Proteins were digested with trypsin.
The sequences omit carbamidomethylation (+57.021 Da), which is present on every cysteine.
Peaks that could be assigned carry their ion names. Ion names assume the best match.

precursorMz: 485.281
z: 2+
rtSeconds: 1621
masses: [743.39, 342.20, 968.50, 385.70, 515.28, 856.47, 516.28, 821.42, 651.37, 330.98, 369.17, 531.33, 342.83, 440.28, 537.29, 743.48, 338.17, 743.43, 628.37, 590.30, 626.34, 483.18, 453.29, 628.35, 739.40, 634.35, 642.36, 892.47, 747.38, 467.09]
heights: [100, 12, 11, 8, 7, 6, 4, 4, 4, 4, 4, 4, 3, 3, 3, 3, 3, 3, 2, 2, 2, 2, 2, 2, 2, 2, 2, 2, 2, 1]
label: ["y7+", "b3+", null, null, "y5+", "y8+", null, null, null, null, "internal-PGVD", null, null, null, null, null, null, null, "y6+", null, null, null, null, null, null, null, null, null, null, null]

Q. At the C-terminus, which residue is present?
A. It is lysine (K).

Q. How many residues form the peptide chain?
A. 9 residues.

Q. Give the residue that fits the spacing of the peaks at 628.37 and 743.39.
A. It works out to 115.02, which fits aspartate (D) (residue mass 115.03).

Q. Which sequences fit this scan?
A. LIDLPGVDK [secure]

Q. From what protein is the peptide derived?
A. dynamin GTPase (LOC104223654, A0A1U7W067, Nicotiana sylvestris), residues 139 to 147 (other genes whose proteins hold it: 2).

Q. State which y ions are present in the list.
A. y5, y6, y7 and y8.

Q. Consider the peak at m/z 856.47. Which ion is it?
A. The signal at m/z 856.47 is annotated y8+: the last 8 residues (IDLPGVDK), charge 1+.

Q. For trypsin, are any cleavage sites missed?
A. Count: 0.